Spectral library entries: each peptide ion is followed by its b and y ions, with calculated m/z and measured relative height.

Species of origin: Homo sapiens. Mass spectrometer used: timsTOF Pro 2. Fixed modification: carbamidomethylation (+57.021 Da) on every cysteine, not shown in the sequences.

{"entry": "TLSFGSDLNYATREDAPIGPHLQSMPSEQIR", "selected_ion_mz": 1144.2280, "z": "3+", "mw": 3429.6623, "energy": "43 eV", "peakList": [[506.261,87,"b5"],[711.862,25,"y12++"],[880.959,92,"y16++"],[1075.520,40,"y9"],[1178.582,100,"b22++"],[1351.648,25,"b25++"],[1362.182,46,"y24++"],[1608.773,38,"y29++"]]}

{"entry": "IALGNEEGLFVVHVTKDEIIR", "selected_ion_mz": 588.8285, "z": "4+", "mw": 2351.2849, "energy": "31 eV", "peakList": [[401.287,26,"y3"],[530.330,64,"y4"],[555.817,100,"y9++"],[605.351,21,"y10++"],[645.357,58,"y5"],[654.885,46,"y11++"],[728.420,24,"y12++"],[773.452,16,"y6"],[813.472,18,"y14++"],[874.499,31,"y7"],[973.568,47,"y8"],[1028.047,21,"y18++"],[1110.627,15,"y9"],[1209.695,16,"y10"]]}

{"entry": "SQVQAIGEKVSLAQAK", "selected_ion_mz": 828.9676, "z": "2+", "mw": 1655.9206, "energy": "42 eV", "peakList": [[216.098,49,"b2"],[315.166,46,"b3"],[346.208,23,"y3"],[514.262,25,"b5"],[530.330,54,"y5"],[617.362,22,"y6"],[627.346,25,"b6"],[716.430,11,"y7"],[813.410,29,"b8"],[844.525,29,"y8"],[973.568,42,"y9"],[1030.589,49,"y10"],[1127.605,31,"b11"],[1143.673,44,"y11"],[1214.710,100,"y12"],[1311.727,11,"b13"],[1342.769,30,"y13"],[1441.837,13,"y14"]]}

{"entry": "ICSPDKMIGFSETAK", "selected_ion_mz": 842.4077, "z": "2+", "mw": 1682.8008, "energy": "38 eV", "peakList": [[274.122,100,"b2"],[361.154,85,"b3"],[535.272,47,"y5"],[573.234,85,"b5"],[682.341,47,"y6"],[739.362,98,"y7"],[832.369,40,"b7"],[852.446,18,"y8"],[945.453,40,"b8"],[983.487,85,"y9"],[1226.609,49,"y11"],[1323.661,69,"y12"],[1365.618,18,"b12"],[1410.693,60,"y13"]]}

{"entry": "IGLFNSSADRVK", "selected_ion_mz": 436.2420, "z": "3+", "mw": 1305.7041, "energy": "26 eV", "peakList": [[402.282,31,"y3"],[438.730,35,"y8++"],[512.265,100,"y9++"],[517.309,16,"y4"],[545.308,16,"b5"],[588.346,7,"y5"],[597.317,25,"y11++"],[675.378,23,"y6"],[762.410,6,"y7"],[876.453,29,"y8"],[1023.522,12,"y9"]]}

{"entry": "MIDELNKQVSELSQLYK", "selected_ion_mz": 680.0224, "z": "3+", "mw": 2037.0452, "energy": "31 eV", "peakList": [[310.176,64,"y2"],[360.159,29,"b3"],[423.260,42,"y3"],[486.745,41,"b8++"],[489.201,29,"b4"],[536.279,59,"b9++"],[597.822,14,"y10++"],[638.351,33,"y5"],[644.316,100,"b11++"],[716.328,38,"b6"],[718.891,52,"y12++"],[751.435,48,"y6"],[775.433,27,"y13++"],[839.954,35,"y14++"],[844.423,12,"b7"],[880.477,33,"y7"],[897.468,75,"y15++"],[954.010,26,"y16++"],[967.509,74,"y8"],[972.482,47,"b8"],[1066.578,32,"y9"],[1071.550,31,"b9"],[1194.636,14,"y10"],[1287.625,41,"b11"]]}

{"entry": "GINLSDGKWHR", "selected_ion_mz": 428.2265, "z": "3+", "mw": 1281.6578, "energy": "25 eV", "peakList": [[443.220,14,"y7++"],[498.257,70,"y3"],[499.762,100,"y8++"],[683.374,51,"y5"],[798.401,30,"y6"],[885.433,39,"y7"]]}